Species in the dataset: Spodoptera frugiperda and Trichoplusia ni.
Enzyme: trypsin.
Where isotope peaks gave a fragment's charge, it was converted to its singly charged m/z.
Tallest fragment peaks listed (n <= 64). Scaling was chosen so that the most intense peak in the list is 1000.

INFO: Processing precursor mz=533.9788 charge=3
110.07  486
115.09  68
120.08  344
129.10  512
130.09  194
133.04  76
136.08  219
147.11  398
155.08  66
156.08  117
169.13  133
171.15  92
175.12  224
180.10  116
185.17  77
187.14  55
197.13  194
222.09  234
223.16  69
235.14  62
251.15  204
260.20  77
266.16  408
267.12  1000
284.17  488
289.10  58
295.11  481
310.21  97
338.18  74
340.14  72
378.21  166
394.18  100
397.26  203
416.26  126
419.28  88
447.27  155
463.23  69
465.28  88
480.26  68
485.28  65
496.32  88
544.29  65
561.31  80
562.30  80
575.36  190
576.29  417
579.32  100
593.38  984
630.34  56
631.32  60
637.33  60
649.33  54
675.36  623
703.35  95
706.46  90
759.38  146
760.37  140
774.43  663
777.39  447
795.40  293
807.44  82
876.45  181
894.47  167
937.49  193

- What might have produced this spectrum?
  QLHTVSEVLPVIHK 0.99

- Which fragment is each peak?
  147.11 y1, 284.17 y2, 397.26 y3, 496.32 y4, 593.38 y5, 706.46 y6, 480.26 b4, 579.32 b5, 795.40 b7, 894.47 b8, 129.10 y1-H2O, 130.09 y1-NH3, 266.16 y2-H2O, 463.23 b4-NH3, 561.31 b5-H2O, 562.30 b5-NH3, 649.33 b6-NH3, 777.39 b7-H2O, 876.45 b8-H2O, 544.29 b10-NH3++, 310.21 int. VLP, 338.18 int. HTV, 447.27 int. PVIH, 110.07 H immonium

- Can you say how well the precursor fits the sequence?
  Error in ppm: +0.1 (calculated m/z 533.9788).

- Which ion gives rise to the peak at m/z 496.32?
  That's y4 at m/z 496.32, in other words the last 4 residues (VIHK), charge 1+.

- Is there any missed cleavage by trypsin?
  It has none.